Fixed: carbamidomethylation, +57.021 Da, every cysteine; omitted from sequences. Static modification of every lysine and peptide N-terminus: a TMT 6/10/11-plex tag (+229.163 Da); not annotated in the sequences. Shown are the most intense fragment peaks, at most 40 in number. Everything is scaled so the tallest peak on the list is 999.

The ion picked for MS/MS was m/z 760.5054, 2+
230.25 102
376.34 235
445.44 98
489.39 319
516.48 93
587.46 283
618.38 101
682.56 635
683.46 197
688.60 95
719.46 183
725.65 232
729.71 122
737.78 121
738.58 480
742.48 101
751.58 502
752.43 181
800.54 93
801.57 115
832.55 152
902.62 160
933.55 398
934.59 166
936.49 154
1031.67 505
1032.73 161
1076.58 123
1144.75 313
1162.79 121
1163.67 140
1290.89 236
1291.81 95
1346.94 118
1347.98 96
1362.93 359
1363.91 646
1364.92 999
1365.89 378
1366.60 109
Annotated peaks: b_5 (1031.67), p-H2O^2 (751.58), y_6 (933.55), y_2 (489.39), b_6 (1144.75), b_1 (587.46), y_1 (376.34), y_4 (719.46), y_6 13C (934.59), b_5 13C (1032.73), b_4 (902.62), y_5 (832.55), b_3 (801.57), y_3 (618.38), b_2 (688.60), b_5^2 (516.48)
Putative IDs: {"KTLTELK": "near certain, 99%"}
PTMs: only the fixed ones
Theoretical neutral mass: 1518.9954 Da
Intensity explained: 39%
Bond coverage: 6 of 6
Residues the ladder does not order: none

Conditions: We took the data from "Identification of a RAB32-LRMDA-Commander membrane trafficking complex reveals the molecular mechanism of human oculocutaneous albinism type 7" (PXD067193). The sample derives from Homo sapiens. Sample details: material: GFP-trap pulldown from cultured cells; treatment: GFP-trap pull-down; method: TMT 10plex, high-pH fractionated, SPS-MS3, Proteome Discoverer result file. The digestion used trypsin. Tandem mass spectra were obtained by CID. The fragment scans are low resolution (about ±0.5 m/z).